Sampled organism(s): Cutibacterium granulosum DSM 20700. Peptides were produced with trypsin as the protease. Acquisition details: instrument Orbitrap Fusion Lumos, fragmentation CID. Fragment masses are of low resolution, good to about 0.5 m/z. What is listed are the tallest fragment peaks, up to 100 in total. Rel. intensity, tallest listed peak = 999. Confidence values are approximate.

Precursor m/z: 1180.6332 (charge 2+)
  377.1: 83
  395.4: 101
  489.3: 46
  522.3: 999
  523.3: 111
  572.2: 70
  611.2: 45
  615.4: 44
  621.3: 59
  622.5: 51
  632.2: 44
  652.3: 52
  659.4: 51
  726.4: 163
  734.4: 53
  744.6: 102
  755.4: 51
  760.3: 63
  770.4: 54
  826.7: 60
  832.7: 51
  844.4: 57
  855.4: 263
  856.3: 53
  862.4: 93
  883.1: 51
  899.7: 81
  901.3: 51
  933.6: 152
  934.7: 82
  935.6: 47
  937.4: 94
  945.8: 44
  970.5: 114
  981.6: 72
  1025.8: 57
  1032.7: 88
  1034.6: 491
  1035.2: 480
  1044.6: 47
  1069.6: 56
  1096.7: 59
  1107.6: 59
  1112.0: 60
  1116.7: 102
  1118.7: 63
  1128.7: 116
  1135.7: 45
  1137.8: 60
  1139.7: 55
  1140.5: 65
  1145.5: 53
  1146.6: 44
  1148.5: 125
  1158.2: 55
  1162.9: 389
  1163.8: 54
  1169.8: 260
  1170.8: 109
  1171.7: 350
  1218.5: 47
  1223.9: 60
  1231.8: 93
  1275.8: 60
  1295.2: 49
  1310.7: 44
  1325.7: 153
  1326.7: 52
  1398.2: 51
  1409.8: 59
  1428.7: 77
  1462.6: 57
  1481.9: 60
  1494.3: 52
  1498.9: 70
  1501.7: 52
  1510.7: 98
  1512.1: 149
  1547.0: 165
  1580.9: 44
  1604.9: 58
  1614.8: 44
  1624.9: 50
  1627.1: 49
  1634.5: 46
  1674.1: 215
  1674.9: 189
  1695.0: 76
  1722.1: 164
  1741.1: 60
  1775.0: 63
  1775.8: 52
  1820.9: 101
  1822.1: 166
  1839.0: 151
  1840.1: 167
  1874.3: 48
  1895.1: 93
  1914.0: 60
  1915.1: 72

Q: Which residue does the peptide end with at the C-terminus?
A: R = arginine.

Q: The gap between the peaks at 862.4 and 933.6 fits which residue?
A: Gap 71.2: alanine (A), residue mass 71.0.

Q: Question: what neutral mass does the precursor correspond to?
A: 2359.252 Da, calculated as (m/z − 1.00728) × 2.

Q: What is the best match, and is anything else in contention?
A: EYPPSIYGGAGVHVAQLVPHLR
Chance of being right: 0.99

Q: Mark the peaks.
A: 522.3 y4, 523.3 y4 isotope, 621.3 y5, 659.4 a6, 734.4 y6, 862.4 y7, 933.6 y8, 934.7 y8 isotope, 937.4 y18++, 1032.7 y9, 1034.6 y20++, 1169.8 y10, 1170.8 y10 isotope, 1171.7 prec-H2O++, 1310.7 b13-H2O, 1325.7 y12, 1326.7 y12 isotope, 1409.8 b14-H2O, 1498.9 b15, 1510.7 y15, 1674.1 y16, 1674.9 y16 isotope, 1820.9 b18-H2O, 1822.1 b18-NH3, 1839.0 b18, 1840.1 b18 isotope

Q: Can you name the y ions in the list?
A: y4, y5, y6, y7, y8, y9, y10, y12, y15, y16, y18 and y20.

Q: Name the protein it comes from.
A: Glycosyl transferase (H641_07557, U1F9Q9), residues 9 to 30; the same sequence is also encoded elsewhere (other genes: 1).

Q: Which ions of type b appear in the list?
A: b15 and b18.

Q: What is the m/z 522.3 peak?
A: The ion y4 gives the peak at m/z 522.3; it corresponds to the last 4 residues (PHLR), charge 1+.